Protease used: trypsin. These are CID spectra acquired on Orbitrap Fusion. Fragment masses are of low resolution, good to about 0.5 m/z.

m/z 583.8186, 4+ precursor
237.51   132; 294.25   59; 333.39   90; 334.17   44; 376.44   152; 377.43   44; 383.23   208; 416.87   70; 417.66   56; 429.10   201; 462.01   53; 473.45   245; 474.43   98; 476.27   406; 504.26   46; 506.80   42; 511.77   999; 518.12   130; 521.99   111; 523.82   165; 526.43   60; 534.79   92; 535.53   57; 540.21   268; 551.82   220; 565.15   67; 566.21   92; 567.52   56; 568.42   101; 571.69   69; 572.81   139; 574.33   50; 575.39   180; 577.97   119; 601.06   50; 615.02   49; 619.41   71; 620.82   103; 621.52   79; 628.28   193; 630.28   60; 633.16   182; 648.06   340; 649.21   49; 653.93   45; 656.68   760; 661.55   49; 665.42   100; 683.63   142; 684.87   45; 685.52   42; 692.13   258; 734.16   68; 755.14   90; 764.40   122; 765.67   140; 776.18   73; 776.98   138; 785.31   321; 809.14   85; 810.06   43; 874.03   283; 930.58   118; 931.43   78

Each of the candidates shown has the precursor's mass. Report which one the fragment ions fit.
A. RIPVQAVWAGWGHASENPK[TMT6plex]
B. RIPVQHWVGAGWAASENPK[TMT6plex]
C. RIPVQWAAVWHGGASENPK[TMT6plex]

Choice A (RIPVQAVWAGWGHASENPK[TMT6plex]). b and y ions with a match: 25 for A, 13 for B and 15 for C.

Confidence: 99%
Explained peaks:
ion	m/z
y1 +K[TMT6plex]	376.44
y2 +P	473.45
y3^2+ +N	294.25
y8^2+	534.79
y9^2+ +W	628.28
y10^2+ +G	656.68
y11^2+ +A	692.13
y12^2+ +W	785.31
y12^3+	523.82
b6	665.42
b6^2+	333.39
b7 +V	764.40
b8^2+ +W	476.27
b9^2+ +A	511.77
b11^2+ +GW	633.16
b12^2+ +G	661.55
b14^2+ +HA	765.67
b15^2+ +S	809.14
b17^2+ +EN	930.58
b17^3+	620.82
y1 13C	377.43
y2 13C	474.43